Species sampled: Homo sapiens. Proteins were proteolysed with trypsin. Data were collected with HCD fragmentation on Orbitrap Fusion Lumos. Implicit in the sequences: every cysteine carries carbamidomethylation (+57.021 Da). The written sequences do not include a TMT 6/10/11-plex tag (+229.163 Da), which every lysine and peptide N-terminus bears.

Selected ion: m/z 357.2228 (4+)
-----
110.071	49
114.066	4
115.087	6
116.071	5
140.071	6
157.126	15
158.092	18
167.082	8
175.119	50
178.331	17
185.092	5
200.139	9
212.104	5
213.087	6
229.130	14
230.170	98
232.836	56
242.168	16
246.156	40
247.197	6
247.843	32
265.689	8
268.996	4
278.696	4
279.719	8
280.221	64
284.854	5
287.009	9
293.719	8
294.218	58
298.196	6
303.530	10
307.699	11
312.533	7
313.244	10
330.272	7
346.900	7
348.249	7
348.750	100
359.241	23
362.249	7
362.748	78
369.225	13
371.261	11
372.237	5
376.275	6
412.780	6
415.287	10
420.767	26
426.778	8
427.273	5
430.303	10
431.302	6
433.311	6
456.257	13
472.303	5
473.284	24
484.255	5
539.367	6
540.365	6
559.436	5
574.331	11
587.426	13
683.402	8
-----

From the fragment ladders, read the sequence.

Given a precursor m/z of 357.2228 and a charge of 4+, the neutral mass equals 1424.862 Da.

From the C-terminus, the y series, with water plus one proton (19.018) as its origin:
y1 175.119: +156.101 = R
y2 246.156: +71.037 = A
y3 359.241: +113.085 = L/I
y4 473.284: +114.043 = N
y5 574.331: +101.047 = T
Beyond the last y ion, up to the whole peptide (MH+): 851.54 = a gap that this step does not resolve

Partial sequence: [851.54 Da]TNLAR. Leu and Ile weigh the same, so both are written L.

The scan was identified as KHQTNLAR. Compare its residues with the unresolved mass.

(tmt)-K(tmt)HQ accounts for the 851.54 gap (calc. 851.538).
Its calculated mass is 1424.862 Da, and the precursor gives 1424.862.

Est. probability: 99%
Identified fragments:
175.119  y_1
246.156  y_2
359.241  y_3
473.284  y_4
574.331  y_5
587.426  b_1
294.218  b_1(2+)
362.748  b_2(2+)
242.168  b_2(3+)
426.778  b_3(2+)
284.854  b_3(3+)
158.092  y_1-NH3
229.130  y_2-NH3
456.257  y_4-NH3
559.436  a_1
110.071  immonium H
230.170  cleaved tag